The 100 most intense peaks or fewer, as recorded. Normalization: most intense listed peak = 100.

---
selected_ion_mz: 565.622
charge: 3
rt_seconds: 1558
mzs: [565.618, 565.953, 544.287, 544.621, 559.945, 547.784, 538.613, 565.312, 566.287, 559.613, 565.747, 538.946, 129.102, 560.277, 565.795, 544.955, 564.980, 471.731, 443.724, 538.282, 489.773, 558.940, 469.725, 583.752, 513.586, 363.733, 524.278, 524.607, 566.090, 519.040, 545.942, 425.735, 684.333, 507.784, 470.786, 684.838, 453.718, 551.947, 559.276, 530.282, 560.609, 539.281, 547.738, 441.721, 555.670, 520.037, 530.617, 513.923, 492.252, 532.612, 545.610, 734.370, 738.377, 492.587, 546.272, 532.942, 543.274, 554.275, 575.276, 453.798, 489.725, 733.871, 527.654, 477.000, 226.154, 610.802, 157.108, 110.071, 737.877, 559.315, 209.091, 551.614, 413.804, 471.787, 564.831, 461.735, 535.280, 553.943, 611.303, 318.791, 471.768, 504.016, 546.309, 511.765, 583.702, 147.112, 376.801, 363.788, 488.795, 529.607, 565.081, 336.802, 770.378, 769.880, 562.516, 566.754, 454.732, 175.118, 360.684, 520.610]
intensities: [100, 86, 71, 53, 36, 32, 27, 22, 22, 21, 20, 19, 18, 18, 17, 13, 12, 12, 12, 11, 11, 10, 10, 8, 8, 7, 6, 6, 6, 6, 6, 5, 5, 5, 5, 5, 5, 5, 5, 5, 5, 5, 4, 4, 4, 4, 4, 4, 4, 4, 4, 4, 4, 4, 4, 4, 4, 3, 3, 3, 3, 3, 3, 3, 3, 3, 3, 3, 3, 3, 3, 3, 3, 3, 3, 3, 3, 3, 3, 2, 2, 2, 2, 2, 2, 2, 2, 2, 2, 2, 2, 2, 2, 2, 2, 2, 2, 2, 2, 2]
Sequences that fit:
- REIFNM(ox)ARDQRSR | fairly confident
PTMs: oxidation on M6
Monoisotopic mass: 1693.8431 Da
Explained intensity: 49%
Bonds covered: 4 of 12
Protein: Apolipoprotein B-100 (APOB, P04114)
Protein positions: 427-439
Neutral mass: 1693.844 Da
Residues whose order the peaks leave open: E2-F4, N5-D9, Q10-S12
Interpreted peaks:
m/z 157.108: y1-H2O
m/z 175.118: y1
m/z 513.586: y12^3
m/z 513.923: y12^3 M+1
m/z 544.287: parent-CH4SO^3
m/z 544.621: parent-CH4SO^3 M+1
m/z 544.955: parent-CH4SO^3 M+2
m/z 546.309: b4
m/z 559.613: parent-H2O^3
m/z 559.945: parent-NH3^3
m/z 560.277: parent-NH3^3 M+1
m/z 560.609: parent-NH3^3 M+2
m/z 565.618: parent^3
m/z 565.953: parent^3 M+1
m/z 566.287: parent^3 M+2
m/z 575.276: b9^2
m/z 737.877: y12-CH4SO^2
m/z 738.377: y12-CH4SO^2 M+1
m/z 769.880: y12^2
m/z 770.378: y12^2 M+1

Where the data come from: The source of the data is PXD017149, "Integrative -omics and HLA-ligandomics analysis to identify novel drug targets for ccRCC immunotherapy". The sample was sourced from Homo sapiens. HLA class I (W6/32) and class II (Tü39, L243) peptide complexes immunoaffinity purified from tissue; peptides analysed by reversed-phase nanoLC-MS/MS on LTQ Orbitrap, five technical replicates per sample; Proteome Discoverer search, unspecific cleavage, 5% FDR. Experimental condition: material: tumor tissue; clinical group: clear cell renal cell carcinoma; extract: HLA class II peptides (Tü39 and L243 immunoprecipitation). Enzyme: none (no digestion step). Instrument: LTQ Orbitrap, HCD.